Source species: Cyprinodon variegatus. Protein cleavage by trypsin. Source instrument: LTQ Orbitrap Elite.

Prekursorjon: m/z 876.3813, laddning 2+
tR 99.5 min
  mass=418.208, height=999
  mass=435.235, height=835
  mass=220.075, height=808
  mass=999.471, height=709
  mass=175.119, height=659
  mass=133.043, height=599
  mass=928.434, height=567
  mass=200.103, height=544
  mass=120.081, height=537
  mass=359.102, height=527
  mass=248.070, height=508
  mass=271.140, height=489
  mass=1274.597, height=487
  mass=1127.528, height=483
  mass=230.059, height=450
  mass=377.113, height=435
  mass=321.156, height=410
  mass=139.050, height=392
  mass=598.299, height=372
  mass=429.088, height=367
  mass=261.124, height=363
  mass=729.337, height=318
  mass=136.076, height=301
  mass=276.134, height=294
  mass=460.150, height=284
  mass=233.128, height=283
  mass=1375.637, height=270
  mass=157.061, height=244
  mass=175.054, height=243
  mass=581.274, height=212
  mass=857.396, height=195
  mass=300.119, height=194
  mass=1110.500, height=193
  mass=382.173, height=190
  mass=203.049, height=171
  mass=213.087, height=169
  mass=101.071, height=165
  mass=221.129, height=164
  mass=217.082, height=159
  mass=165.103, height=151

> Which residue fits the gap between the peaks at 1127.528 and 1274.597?
The observed gap, 147.069, agrees with the residue mass of phenylalanine (F), 147.068.

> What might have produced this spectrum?
C(+57.02)SETFQAAQMYPYR
ID confidence: 99%

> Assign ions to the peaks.
175.12 y1 | 435.24 y3 | 598.30 y4 | 729.34 y5 | 857.40 y6 | 928.43 y7 | 999.47 y8 | 1127.53 y9 | 1274.60 y10 | 1375.64 y11 | 248.07 b2 | 377.11 b3 | 321.16 y2-NH3 | 418.21 y3-NH3 | 581.27 y4-NH3 | 1110.50 y9-NH3 | 230.06 b2-H2O | 359.10 b3-H2O | 460.15 b4-H2O | 133.04 a1 | 220.08 a2 | 200.10 int(QA) | 217.08 int(SE) | 233.13 int(YP-CO) | 261.12 int(YP) | 271.14 int(QAA) | 276.13 int(FQ) | 101.07 Q immonium | 120.08 F immonium | 136.08 Y immonium

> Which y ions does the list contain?
y1, y3, y4, y5, y6, y7, y8, y9, y10 and y11.